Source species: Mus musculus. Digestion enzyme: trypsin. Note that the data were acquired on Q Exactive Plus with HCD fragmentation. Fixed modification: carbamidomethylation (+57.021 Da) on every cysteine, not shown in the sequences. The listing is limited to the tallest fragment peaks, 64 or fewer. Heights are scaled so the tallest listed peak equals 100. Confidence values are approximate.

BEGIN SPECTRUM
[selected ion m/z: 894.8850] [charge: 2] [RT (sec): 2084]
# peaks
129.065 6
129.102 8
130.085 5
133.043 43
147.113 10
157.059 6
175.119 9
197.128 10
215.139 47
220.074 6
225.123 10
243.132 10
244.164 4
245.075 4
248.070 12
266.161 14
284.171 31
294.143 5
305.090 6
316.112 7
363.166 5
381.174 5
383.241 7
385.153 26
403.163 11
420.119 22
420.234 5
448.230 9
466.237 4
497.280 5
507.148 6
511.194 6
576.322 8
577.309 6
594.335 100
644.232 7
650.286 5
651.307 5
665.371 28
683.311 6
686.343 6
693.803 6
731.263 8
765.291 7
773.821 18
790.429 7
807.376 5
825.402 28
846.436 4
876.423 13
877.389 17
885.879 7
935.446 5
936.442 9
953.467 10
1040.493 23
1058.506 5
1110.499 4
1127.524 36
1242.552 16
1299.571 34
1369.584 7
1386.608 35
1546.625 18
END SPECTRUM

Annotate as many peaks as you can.
147.113 [y1 +K], 284.171 [y2 +H], 383.241 [y3 +V], 497.280 [y4 +N], 594.335 [y5 +P], 665.371 [y6 +A], 825.402 [y7 +C], 953.467 [y8 +Q], 1040.493 [y9 +S], 1127.524 [y10 +S], 1242.552 [y11 +N[Deamidated]], 1299.571 [y12 +G], 650.286 [y12++], 1386.608 [y13 +S], 693.803 [y13++], 1546.625 [y14 +C], 773.821 [y14++], 243.132 [b2 +EI], 403.163 [b3 +C], 129.102 [y1-H2O], 130.085 [y1-NH3], 266.161 [y2-H2O], 577.309 [y5-NH3], 936.442 [y8-NH3], 1110.499 [y10-NH3], 1369.584 [y13-NH3], 225.123 [b2-H2O], 385.153 [b3-H2O], 644.232 [b6-H2O], 731.263 [b7-H2O], 215.139 [a2], 885.879 [precursor-H2O++], 220.074 [internal CS-CO], 248.070 [internal CS], 305.090 [internal CSG], 420.119 [internal CSGN[Deamidated]], 448.230 [internal PNVH], 133.043 [C(cam) immonium]

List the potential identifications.
EICSGN[Deamidated]SSQCAPNVHK
Reliability: almost certain, 99%